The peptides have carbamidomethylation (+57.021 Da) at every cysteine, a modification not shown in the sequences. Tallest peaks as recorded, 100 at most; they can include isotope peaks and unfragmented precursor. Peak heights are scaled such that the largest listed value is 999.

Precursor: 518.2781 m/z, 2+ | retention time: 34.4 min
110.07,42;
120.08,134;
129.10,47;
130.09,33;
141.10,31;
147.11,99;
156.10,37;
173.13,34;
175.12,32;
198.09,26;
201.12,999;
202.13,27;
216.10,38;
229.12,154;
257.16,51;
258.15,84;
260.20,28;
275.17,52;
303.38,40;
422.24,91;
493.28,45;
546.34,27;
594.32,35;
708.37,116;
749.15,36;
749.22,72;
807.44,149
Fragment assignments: 147.11: y1; 275.17: y2; 422.24: y3; 493.28: y4; 594.32: y5; 708.37: y6; 807.44: y7; 229.12: b2; 129.10: y1-18; 130.09: y1-17; 257.16: y2-18; 258.15: y2-17; 201.12: a2; 198.09: NT-18 internal; 216.10: NT internal; 120.08: imm(F); 202.13: a2 M+1
Interpretation: DIVNTAFQK
Conf.: near certain
PTMs: none
Chemical formula: C46H74N12O15
Cleavages seen: 7 of 8
Neutral mass: 1034.542 Da

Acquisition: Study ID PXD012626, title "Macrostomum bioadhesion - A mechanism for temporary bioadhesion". Species sampled: Macrostomum lignano. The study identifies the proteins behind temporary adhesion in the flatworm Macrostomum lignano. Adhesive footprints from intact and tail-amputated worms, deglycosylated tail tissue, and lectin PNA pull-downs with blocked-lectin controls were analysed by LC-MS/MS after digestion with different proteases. Conditions of this sample: strain: DV1; material: tail tissue; extract: deglycosylated. Digestion was done with trypsin. Instrument: Q Exactive, HCD.